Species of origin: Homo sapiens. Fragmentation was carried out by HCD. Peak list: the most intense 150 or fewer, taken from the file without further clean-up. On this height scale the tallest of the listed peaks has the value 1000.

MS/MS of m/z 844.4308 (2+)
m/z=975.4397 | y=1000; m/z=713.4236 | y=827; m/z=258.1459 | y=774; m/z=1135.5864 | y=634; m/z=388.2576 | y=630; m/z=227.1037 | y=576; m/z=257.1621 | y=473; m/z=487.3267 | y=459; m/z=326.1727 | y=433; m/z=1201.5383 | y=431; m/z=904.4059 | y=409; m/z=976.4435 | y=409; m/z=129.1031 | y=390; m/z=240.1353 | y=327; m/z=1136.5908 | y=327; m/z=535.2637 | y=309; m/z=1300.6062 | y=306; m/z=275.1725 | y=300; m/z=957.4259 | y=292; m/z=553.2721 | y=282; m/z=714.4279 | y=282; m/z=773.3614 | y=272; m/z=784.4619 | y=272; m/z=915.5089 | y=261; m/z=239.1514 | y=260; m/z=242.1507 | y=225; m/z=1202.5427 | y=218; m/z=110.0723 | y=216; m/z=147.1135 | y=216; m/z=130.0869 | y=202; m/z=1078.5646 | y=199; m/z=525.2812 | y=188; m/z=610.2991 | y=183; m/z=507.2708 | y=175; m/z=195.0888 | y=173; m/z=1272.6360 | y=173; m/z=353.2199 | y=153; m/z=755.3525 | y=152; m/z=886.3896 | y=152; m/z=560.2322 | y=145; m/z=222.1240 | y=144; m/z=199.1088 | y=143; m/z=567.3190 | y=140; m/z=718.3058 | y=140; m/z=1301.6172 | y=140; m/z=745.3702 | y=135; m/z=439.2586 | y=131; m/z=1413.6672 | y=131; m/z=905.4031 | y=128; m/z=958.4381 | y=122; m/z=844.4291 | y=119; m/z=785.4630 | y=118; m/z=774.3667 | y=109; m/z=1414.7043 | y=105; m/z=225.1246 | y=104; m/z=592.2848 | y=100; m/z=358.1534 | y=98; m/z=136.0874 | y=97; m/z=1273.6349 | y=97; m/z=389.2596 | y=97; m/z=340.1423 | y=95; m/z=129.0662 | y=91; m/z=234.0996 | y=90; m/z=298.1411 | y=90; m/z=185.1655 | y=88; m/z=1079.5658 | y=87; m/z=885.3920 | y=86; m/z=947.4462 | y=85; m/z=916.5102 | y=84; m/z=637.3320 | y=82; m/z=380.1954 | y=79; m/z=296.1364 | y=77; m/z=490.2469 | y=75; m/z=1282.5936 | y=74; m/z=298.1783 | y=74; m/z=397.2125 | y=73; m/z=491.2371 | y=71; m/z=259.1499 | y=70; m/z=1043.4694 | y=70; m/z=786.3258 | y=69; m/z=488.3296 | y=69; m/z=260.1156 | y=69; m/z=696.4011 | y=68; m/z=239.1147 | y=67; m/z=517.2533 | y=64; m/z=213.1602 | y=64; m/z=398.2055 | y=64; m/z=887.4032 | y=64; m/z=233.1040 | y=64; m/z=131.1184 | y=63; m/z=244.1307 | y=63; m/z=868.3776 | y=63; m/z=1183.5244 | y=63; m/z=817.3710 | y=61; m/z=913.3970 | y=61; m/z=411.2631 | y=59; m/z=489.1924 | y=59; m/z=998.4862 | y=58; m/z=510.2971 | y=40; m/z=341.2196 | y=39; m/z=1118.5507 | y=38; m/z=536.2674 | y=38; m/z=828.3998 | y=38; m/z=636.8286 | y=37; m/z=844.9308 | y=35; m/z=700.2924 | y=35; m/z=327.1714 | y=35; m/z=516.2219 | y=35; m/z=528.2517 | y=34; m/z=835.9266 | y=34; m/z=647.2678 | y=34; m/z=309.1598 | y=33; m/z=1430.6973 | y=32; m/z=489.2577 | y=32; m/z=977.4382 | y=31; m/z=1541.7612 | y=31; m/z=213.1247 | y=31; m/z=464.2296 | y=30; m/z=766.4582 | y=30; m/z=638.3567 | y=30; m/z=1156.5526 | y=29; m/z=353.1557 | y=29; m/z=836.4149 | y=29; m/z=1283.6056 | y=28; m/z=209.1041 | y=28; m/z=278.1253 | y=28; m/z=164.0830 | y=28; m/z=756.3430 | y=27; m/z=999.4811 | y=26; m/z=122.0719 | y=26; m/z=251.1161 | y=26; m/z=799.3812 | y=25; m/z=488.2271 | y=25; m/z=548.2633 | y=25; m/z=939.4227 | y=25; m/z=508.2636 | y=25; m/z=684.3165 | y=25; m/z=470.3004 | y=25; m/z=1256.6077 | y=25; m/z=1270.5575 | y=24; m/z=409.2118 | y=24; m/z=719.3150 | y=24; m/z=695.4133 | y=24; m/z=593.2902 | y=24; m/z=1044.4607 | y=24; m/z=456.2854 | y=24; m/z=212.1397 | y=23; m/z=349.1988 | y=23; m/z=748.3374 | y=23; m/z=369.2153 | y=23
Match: ASVGTHGYMAPEVLQK
Assignment confidence: 99%
Modified residues: none; Chemical formula: C74H118N20O23S; Calculated monoisotopic mass: 1686.8399 Da; Bond coverage: 11 of 15; Observed mass: 1686.847 Da; Residues whose order the peaks leave open: A1-V3, G4-T5, P11-E12
What each peak is:
  975.4397 b10
  713.4236 y6
  258.1459 b3
  1135.5864 y10
  388.2576 y3
  227.1037 internal-PE
  257.1621 y2-H2O
  487.3267 y4
  326.1727 internal-PEV
  1201.5383 b12
  904.4059 b9
  976.4435 b10 isotope
  129.1031 y1-H2O
  240.1353 b3-H2O
  1136.5908 y10 isotope
  535.2637 b6-H2O
  1300.6062 b13
  275.1725 y2
  957.4259 b10-H2O
  553.2721 b6
  714.4279 y6 isotope
  773.3614 b8
  784.4619 y7
  915.5089 y8
  242.1507 internal-LQ
  1202.5427 b12 isotope
  110.0723 H immonium
  147.1135 y1
  130.0869 y1-NH3
  1078.5646 y9
  525.2812 a6
  610.2991 b7
  195.0888 internal-HG
  1272.6360 y11
  755.3525 b8-H2O
  886.3896 b9-H2O
  199.1088 internal-PE-CO
  567.3190 internal-PEVLQ
  1301.6172 b13 isotope
  745.3702 a8
  439.2586 internal-PEVL
  905.4031 b9 isotope
  844.4291 parent 2+
  785.4630 y7 isotope
  774.3667 b8 isotope
  592.2848 b7-H2O
  358.1534 internal-HGY
  1273.6349 y11 isotope
  389.2596 y3 isotope
  298.1411 internal-APE
  185.1655 internal-VL-CO
  1079.5658 y9 isotope
  947.4462 a10
  916.5102 y8 isotope
  296.1364 internal-GTH
  1282.5936 b13-H2O
  397.2125 internal-APEV
  259.1499 b3 isotope
  488.3296 y4 isotope
  696.4011 y6-NH3
  239.1147 internal-TH
  213.1602 internal-VL
  398.2055 b5-H2O
  244.1307 internal-SVG
  1183.5244 b12-H2O
  489.1924 internal-HGYM
  341.2196 internal-VLQ
  1118.5507 y10-NH3
  536.2674 b6-H2O isotope
  636.8286 y11 2+
  844.9308 parent 2+ isotope
  977.4382 b10 2nd isotope
  1541.7612 b15
  353.1557 internal-GTHG
  1283.6056 b13-H2O isotope
  278.1253 internal-GTH-H2O
  488.2271 b10 2+
  470.3004 y4-NH3
  695.4133 y6-H2O
  593.2902 b7-H2O isotope